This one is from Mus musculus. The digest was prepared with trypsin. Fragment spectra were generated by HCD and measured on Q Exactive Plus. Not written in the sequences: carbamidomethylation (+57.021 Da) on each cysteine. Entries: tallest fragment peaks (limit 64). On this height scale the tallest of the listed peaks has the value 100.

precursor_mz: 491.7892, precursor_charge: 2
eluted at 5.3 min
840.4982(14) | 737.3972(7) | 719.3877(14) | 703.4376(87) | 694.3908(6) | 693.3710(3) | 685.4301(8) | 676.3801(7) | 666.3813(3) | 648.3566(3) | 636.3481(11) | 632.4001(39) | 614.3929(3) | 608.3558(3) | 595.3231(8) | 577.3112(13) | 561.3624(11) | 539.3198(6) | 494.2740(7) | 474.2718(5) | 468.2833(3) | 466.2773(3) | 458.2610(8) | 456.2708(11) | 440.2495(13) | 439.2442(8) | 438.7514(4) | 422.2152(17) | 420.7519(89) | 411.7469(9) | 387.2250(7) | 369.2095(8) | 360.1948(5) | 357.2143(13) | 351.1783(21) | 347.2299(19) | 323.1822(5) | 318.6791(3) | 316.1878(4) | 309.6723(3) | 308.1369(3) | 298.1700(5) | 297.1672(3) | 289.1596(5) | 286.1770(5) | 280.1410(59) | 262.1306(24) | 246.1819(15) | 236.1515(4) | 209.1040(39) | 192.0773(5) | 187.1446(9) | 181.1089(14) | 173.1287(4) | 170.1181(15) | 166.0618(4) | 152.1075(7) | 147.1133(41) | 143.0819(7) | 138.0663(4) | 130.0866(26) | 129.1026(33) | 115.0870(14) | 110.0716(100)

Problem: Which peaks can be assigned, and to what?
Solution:
* 147.1133 = y1
* 246.1819 = y2
* 347.2299 = y3
* 561.3624 = y4
* 632.4001 = y5
* 703.4376 = y6
* 840.4982 = y7
* 420.7519 = y7++
* 456.2708 = y8++
* 143.0819 = b2
* 280.1410 = b3
* 351.1783 = b4
* 422.2152 = b5
* 636.3481 = b6
* 318.6791 = b6++
* 737.3972 = b7
* 129.1026 = y1-H2O
* 130.0866 = y1-NH3
* 614.3929 = y5-H2O
* 685.4301 = y6-H2O
* 411.7469 = y7-H2O++
* 262.1306 = b3-H2O
* 309.6723 = b6-H2O++
* 719.3877 = b7-H2O
* 360.1948 = b7-H2O++
* 115.0870 = a2
* 323.1822 = a4
* 608.3558 = a6
* 181.1089 = internal AH-CO
* 209.1040 = internal AH
* 286.1770 = internal AK(+86.04)
* 316.1878 = internal K(+86.04)T
* 357.2143 = internal AAK(+86.04)
* 387.2250 = internal AK(+86.04)T
* 458.2610 = internal AAK(+86.04)T
* 494.2740 = internal HAAK(+86.04)
* 110.0716 = H immonium

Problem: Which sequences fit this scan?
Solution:
* AAHAAK(+86.04)TVK (0.90)